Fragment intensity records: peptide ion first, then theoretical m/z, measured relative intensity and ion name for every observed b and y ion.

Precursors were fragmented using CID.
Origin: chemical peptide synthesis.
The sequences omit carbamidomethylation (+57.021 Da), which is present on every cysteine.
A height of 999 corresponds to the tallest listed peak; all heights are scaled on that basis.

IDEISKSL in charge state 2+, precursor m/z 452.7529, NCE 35
132.102; 30 "y_1" | 219.134; 310 "y_2" | 229.118; 599 "b_2" | 338.697; 30 "y_6++" | 343.690; 10 "b_6++" | 347.229; 120 "y_3" | 358.161; 370 "b_3" | 387.206; 110 "b_7++"
396.211; 100 "y_7++" | 434.261; 769 "y_4" | 471.245; 200 "b_4" | 547.345; 400 "y_5" | 558.277; 80 "b_5" | 676.388; 999 "y_6" | 686.372; 220 "b_6" | 773.404; 230 "b_7"
791.415; 290 "y_7"

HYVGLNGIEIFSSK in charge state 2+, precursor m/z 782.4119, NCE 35
301.130; 320 "b_2" | 321.177; 30 "y_3" | 400.198; 80 "b_3" | 457.219; 30 "b_4" | 468.245; 100 "y_4" | 570.303; 110 "b_5" | 581.329; 110 "y_5" | 582.817; 20 "y_11++"
684.346; 100 "b_6" | 710.372; 90 "y_6" | 713.882; 110 "y_13++" | 741.368; 20 "b_7" | 823.456; 30 "y_7" | 854.452; 60 "b_8" | 880.477; 160 "y_8" | 983.495; 110 "b_9"
994.520; 220 "y_9" | 1096.579; 130 "b_10" | 1107.604; 60 "y_10" | 1164.626; 639 "y_11" | 1243.647; 90 "b_11" | 1263.694; 999 "y_12" | 1330.679; 50 "b_12" | 1417.711; 30 "b_13"
1426.758; 150 "y_13"

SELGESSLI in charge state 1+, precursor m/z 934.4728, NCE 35
330.166; 22 "b_3" | 387.187; 45 "b_4" | 419.250; 22 "y_4" | 516.230; 101 "b_5" | 548.293; 11 "y_5" | 603.262; 101 "b_6" | 605.314; 45 "y_6" | 690.294; 168 "b_7"
718.398; 225 "y_7" | 803.378; 999 "b_8"

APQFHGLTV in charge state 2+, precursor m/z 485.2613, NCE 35
169.097; 60 "b_2" | 219.134; 519 "y_2" | 297.156; 20 "b_3" | 332.218; 20 "y_3" | 376.198; 90 "b_7++" | 389.239; 30 "y_4" | 401.216; 160 "y_7++" | 426.722; 839 "b_8++"
444.224; 70 "b_4" | 449.743; 999 "y_8++" | 526.298; 100 "y_5" | 581.283; 190 "b_5" | 638.305; 30 "b_6" | 673.367; 150 "y_6" | 751.389; 979 "b_7" | 801.425; 160 "y_7"
852.436; 230 "b_8"

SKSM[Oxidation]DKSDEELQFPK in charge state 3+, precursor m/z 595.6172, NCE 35
216.134; 80 "b_2" | 244.166; 70 "y_2" | 347.165; 10 "b_6++" | 391.234; 100 "y_3" | 448.195; 140 "b_8++" | 450.202; 20 "b_4" | 503.248; 20 "y_8++" | 512.716; 50 "b_9++"
519.293; 70 "y_4" | 546.764; 20 "y_9++" | 565.229; 70 "b_5" | 577.237; 110 "b_10++" | 610.812; 90 "y_10++" | 632.377; 100 "y_5" | 633.780; 70 "b_11++" | 668.325; 30 "y_11++"
693.324; 40 "b_6" | 697.809; 60 "b_12++" | 741.843; 50 "y_12++" | 761.419; 110 "y_6" | 771.343; 140 "b_13++" | 780.356; 10 "b_7" | 785.359; 999 "y_13++" | 819.869; 10 "b_14++"
890.462; 120 "y_7" | 895.383; 10 "b_8" | 1005.489; 40 "y_8" | 1092.521; 40 "y_9"

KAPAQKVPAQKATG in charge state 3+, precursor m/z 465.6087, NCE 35
177.087; 20 "y_2" | 200.139; 110 "b_2" | 248.124; 20 "y_3" | 297.192; 70 "b_3" | 312.695; 40 "b_6++" | 336.687; 669 "y_7++" | 362.229; 480 "b_7++" | 368.229; 60 "b_4"
376.219; 40 "y_4" | 386.222; 140 "y_8++" | 410.756; 60 "b_8++" | 446.274; 130 "b_9++" | 450.269; 180 "y_9++" | 496.288; 140 "b_5" | 504.278; 140 "y_5" | 510.303; 130 "b_10++"
514.298; 160 "y_10++" | 549.817; 80 "y_11++" | 574.351; 280 "b_11++" | 575.315; 170 "y_6" | 598.343; 999 "y_12++" | 609.870; 100 "b_12++" | 624.383; 460 "b_6" | 633.862; 689 "y_13++"
672.367; 969 "y_7" | 723.451; 170 "b_7" | 771.436; 50 "y_8" | 820.504; 20 "b_8"

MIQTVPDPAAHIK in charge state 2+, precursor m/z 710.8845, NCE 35
373.190; 40 "b_3" | 474.238; 40 "b_4" | 539.330; 20 "y_5" | 573.307; 190 "b_5" | 581.290; 50 "b_11++" | 588.822; 70 "y_11++" | 636.383; 130 "y_6" | 637.832; 60 "b_12++"
645.364; 30 "y_12++" | 670.359; 20 "b_6" | 751.410; 10 "y_7" | 785.386; 10 "b_7" | 848.462; 999 "y_8" | 947.531; 40 "y_9" | 1048.579; 60 "y_10" | 1274.656; 10 "b_12"

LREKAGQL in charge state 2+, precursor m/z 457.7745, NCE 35
260.160; 20 "y_2" | 264.169; 10 "b_4++" | 270.192; 70 "b_2" | 317.182; 20 "y_3" | 323.182; 40 "y_6++" | 328.198; 20 "b_6++" | 388.219; 20 "y_4" | 392.227; 60 "b_7++"
399.235; 60 "b_3" | 401.233; 999 "y_7++" | 516.314; 20 "y_5" | 527.330; 110 "b_4" | 598.367; 80 "b_5" | 645.357; 50 "y_6" | 655.389; 90 "b_6" | 783.447; 20 "b_7"
801.458; 10 "y_7"